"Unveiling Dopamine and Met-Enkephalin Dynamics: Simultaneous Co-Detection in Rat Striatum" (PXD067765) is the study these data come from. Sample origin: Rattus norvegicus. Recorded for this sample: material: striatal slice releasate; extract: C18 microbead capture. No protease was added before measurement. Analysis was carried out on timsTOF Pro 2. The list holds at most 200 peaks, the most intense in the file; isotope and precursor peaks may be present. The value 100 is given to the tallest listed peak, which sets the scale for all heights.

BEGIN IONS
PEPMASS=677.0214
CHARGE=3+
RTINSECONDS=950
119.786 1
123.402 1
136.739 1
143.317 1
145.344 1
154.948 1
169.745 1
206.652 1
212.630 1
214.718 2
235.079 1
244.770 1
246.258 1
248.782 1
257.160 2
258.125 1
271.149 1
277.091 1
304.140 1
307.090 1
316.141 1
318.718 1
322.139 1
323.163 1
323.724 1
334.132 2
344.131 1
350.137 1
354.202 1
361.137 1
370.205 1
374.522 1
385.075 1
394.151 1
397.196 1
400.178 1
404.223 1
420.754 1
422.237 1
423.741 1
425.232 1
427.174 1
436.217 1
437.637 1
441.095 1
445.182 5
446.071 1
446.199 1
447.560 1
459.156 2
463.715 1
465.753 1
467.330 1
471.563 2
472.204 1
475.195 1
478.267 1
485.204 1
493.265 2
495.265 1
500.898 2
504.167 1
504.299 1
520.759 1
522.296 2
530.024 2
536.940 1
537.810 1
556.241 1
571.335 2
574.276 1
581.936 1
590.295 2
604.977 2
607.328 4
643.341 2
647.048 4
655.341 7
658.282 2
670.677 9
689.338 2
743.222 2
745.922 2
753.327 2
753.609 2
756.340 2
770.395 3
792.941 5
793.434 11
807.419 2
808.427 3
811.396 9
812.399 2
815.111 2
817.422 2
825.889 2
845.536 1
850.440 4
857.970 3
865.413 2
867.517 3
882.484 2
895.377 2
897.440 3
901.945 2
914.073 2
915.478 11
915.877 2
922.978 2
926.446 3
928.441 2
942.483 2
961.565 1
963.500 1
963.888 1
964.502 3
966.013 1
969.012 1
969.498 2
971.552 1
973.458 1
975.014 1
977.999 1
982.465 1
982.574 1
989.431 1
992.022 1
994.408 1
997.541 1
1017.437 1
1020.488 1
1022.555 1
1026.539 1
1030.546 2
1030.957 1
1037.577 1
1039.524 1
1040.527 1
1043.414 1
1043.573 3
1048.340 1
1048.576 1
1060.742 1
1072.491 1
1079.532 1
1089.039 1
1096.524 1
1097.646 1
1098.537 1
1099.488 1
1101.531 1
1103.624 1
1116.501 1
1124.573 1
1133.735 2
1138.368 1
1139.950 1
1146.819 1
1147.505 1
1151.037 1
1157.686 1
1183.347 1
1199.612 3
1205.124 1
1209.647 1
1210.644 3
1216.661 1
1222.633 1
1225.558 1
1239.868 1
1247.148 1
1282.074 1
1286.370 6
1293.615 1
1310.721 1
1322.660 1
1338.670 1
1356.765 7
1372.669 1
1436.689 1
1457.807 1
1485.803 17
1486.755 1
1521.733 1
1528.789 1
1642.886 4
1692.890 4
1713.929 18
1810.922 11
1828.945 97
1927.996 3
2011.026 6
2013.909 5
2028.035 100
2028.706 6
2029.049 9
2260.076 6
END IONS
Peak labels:
257.16  y2-H2O
316.14  b3
404.22  y3-H2O
422.24  y3
427.17  b4-H2O
445.18  b4
485.20  int HEAF
493.27  y4
522.30  y8(2+)
643.34  y16(3+)
792.94  y13(2+)
897.44  y7-H2O
915.48  y7
964.50  y16(2+)
1026.54  y8-NH3
1043.57  y8
1356.77  y11
1485.80  y12
1713.93  y14
1810.92  y15-H2O
1828.95  y15
1928.00  y16
2029.05  precursor
Best candidate: TVDEVESLIKRHEAFQK
ID confidence: near certain
Modifications: none
Formula: C89H145N25O29
From protein: Spectrin beta chain, non-erythrocytic 2 (Sptbn2, Q9QWN8)
Location: 2044-2060
Taxon: Rattus norvegicus